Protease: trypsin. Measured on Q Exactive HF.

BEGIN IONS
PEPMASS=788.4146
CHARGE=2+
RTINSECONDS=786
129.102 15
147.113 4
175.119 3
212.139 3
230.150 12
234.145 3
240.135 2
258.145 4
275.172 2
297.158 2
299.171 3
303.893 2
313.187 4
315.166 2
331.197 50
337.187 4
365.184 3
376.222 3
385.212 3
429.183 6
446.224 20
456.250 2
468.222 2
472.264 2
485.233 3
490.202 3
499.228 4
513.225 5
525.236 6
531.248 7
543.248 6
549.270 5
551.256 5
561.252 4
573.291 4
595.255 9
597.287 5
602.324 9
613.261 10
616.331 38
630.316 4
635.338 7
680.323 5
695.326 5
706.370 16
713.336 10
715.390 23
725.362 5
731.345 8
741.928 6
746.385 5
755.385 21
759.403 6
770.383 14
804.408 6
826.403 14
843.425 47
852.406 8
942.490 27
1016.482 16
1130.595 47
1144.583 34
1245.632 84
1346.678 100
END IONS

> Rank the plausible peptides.
TKTN[Deamidated]GSTVAVGIDPSK
Estimated probability: 0.90
Alternative assignments: none

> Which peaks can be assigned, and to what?
m/z 147.113: y1
m/z 234.145: y2
m/z 616.331: y6
m/z 1346.678: y14
m/z 230.150: b2
m/z 331.197: b3
m/z 446.224: b4
m/z 1130.595: b12
m/z 1245.632: b13
m/z 129.102: y1-H2O
m/z 385.212: y8-NH3++
m/z 212.139: b2-H2O
m/z 313.187: b3-H2O
m/z 485.233: b5-H2O
m/z 843.425: b9-H2O
m/z 942.490: b10-H2O

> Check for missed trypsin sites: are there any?
Yes; the enzyme missed 1, after K2.